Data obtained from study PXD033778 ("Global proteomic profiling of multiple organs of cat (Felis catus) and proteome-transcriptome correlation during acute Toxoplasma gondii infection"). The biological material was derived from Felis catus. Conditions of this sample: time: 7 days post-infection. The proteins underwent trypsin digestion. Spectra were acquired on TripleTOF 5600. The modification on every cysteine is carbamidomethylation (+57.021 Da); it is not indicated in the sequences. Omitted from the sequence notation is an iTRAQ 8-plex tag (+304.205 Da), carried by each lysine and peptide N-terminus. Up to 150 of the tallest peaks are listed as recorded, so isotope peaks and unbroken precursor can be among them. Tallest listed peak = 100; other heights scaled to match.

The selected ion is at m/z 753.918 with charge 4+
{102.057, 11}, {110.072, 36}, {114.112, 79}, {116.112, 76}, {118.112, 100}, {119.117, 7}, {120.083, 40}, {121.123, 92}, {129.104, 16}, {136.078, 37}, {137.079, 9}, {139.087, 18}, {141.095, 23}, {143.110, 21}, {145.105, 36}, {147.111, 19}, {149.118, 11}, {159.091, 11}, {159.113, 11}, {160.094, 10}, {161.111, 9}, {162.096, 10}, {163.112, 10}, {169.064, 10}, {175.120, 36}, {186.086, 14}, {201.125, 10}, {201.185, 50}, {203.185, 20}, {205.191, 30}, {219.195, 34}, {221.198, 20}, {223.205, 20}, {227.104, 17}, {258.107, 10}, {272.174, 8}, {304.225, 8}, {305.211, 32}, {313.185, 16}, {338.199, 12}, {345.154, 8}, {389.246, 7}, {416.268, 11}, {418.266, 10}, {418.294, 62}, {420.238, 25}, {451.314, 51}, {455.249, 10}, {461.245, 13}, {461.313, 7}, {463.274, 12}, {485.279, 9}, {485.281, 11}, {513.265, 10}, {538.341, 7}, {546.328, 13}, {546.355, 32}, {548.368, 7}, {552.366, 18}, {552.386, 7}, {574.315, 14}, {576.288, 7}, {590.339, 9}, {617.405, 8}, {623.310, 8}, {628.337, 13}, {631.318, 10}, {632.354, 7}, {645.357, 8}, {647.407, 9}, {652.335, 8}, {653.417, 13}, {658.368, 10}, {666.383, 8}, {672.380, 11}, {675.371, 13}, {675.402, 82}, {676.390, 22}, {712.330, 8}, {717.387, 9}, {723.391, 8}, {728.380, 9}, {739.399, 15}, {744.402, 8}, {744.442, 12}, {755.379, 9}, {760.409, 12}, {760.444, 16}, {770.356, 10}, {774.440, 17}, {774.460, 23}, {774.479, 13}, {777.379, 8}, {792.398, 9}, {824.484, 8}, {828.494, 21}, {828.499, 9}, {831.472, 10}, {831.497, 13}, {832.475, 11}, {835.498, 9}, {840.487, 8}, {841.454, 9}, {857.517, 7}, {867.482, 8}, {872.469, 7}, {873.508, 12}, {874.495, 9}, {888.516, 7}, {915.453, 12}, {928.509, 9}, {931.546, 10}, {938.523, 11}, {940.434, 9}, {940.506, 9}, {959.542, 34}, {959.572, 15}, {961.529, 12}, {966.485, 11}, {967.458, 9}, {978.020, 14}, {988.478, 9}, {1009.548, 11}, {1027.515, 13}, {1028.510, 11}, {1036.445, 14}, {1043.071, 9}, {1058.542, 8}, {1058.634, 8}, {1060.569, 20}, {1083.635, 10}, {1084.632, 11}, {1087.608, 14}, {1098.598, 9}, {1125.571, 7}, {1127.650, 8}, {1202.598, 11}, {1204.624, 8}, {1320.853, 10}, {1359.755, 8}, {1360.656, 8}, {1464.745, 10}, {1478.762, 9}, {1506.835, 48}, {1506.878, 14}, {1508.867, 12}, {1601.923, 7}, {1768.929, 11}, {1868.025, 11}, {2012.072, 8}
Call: LQEVGQVSVSLQRPSGDFQTTK
Est. probability: 99%
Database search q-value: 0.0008 | Protein: Integrin subunit alpha V (ITGAV, A0ABI7YCS4) | Protein positions: 338-359 | Stretches of unproven order: L11-D17, F18-Q19
Marked peaks: 451.314 y1, 552.366 y2, 653.417 y3, 841.454 y12++, 1768.929 y13, 1868.025 y14, 978.020 y15++, 418.294 b1, 546.355 b2, 675.402 b3, 774.460 b4, 831.497 b5, 959.542 b6, 1058.634 b7, 1043.071 b17++, 658.368 b3-NH3, 1127.650 b8-H2O, 647.407 a3, 931.546 a6, 1506.835 parent++, 485.281 int SLQR, 305.211 cleaved tag, 114.112 reporter ion, 116.112 reporter ion, 118.112 reporter ion, 119.117 reporter ion, 121.123 reporter ion